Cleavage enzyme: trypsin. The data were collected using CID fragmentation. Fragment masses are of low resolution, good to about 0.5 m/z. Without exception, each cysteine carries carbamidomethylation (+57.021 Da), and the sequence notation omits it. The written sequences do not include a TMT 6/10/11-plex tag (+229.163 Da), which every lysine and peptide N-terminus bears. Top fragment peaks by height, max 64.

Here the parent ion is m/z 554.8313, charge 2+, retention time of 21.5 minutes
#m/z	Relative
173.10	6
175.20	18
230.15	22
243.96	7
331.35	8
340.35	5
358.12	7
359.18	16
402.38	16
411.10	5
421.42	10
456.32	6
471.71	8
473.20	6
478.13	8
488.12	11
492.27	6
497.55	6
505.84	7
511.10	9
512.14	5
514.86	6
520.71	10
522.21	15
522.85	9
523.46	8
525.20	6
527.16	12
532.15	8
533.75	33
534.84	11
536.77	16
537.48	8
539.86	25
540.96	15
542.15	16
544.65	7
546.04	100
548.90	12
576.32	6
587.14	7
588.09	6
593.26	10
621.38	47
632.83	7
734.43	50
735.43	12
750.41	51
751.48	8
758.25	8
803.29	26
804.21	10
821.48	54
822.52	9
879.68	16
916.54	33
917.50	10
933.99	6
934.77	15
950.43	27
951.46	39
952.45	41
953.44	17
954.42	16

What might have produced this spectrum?
EYVISIR
Confidence in the match: firm, 99%

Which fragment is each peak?
175.20 -> y1 | 331.35 -> a1 | 358.12 -> y3-NH3 | 359.18 -> b1 | 522.21 -> b2 | 546.04 -> precursor-H2O++ | 621.38 -> b3 | 734.43 -> b4 | 735.43 -> b4 13C | 750.41 -> y6 | 751.48 -> y6 13C | 821.48 -> b5 | 822.52 -> b5 13C | 916.54 -> b6-H2O | 917.50 -> b6-H2O 13C

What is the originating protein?
Terminal uridylyltransferase 4 (TUT4, Q5TAX3), residues 1204 to 1210.